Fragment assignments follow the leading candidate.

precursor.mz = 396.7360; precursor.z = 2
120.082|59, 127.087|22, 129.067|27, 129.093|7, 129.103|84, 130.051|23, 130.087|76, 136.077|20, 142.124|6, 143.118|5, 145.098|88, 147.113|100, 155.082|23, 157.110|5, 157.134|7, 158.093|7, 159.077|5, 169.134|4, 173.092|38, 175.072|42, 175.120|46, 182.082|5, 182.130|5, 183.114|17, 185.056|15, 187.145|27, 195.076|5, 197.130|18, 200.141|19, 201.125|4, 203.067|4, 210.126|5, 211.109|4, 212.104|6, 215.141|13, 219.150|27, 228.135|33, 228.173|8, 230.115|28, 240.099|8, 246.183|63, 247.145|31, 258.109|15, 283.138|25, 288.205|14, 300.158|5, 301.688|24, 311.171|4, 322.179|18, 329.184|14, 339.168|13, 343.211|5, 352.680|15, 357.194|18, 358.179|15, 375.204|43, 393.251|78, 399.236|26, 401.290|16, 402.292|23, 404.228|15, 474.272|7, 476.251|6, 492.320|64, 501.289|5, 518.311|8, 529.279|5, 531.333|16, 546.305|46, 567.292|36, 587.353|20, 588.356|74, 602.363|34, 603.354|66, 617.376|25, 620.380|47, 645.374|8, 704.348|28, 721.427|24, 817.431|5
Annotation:
y1+ +K	147.113
y2+ +V	246.183
y3+ +F	393.251
y4+ +V	492.320
y5+ +Q	620.380
y6+ +T	721.427
b2+ +AT	173.092
y1-H2O+	129.103
y1-NH3+	130.087
y2-H2O+	228.173
y5-NH3+	603.354
b2-H2O+	155.082
b3-H2O+	283.138
b5-H2O+	529.279
a2+	145.098
int(TQV-H2O)	311.171
int(TQV)	329.184
int(QVF)	375.204
int(QVFV)	474.272
int(TQVF)	476.251
imm(F)	120.082
Call: ATQVFVK
Probability: 0.99
Mods: none; Precursor error: +4.2 ppm; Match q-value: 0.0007; Neutral mass: 791.457 Da

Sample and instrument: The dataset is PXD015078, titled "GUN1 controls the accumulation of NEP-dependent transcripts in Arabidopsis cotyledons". This sample is of Arabidopsis thaliana origin. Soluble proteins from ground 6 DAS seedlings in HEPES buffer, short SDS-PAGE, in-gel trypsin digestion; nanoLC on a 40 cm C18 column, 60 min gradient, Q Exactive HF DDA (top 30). Sample details: strain: Col-0; genotype: wild type; material: seedlings (cotyledons); treatment: none (no lincomycin); time: 6 days after sowing; extract: soluble protein fraction. Protease used: trypsin.